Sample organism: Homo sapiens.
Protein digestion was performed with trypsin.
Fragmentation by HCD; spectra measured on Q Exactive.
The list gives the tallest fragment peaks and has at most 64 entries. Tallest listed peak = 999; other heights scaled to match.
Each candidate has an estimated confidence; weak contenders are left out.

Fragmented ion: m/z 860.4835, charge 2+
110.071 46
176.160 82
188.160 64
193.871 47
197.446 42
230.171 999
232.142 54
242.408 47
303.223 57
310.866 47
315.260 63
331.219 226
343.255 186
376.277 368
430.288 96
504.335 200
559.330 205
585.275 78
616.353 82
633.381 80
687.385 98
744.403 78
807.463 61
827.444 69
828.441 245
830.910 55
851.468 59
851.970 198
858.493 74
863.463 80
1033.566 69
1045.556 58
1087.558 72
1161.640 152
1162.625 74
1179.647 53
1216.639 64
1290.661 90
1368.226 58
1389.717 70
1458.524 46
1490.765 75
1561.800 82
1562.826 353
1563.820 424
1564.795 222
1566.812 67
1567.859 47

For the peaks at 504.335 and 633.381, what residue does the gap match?
The residue mass of glutamate (E) is 129.043, which matches the gap of 129.046.

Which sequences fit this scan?
[TMT6plex]-TVEGAGLTEEQK[TMT6plex] (prob. 99%)

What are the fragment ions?
376.277: y1; 504.335: y2; 633.381: y3; 863.463: y5; 1033.566: y7; 1161.640: y9; 1290.661: y10; 1389.717: y11; 331.219: b1; 430.288: b2; 559.330: b3; 616.353: b4; 687.385: b5; 744.403: b6; 1216.639: b10; 303.223: a1; 851.468: parent-H2O²⁺; 851.970: parent-NH3²⁺; 230.171: whole tag

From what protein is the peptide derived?
Protein-glutamine gamma-glutamyltransferase 2 (TGM2, P21980), residues 623 to 634.

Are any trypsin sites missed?
None present.

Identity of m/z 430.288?
m/z: 430.288 | Ion: b2 | Description: the first 2 residues (TV), charge 1+

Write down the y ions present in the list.
y1, y2, y3, y5, y7, y9, y10 and y11.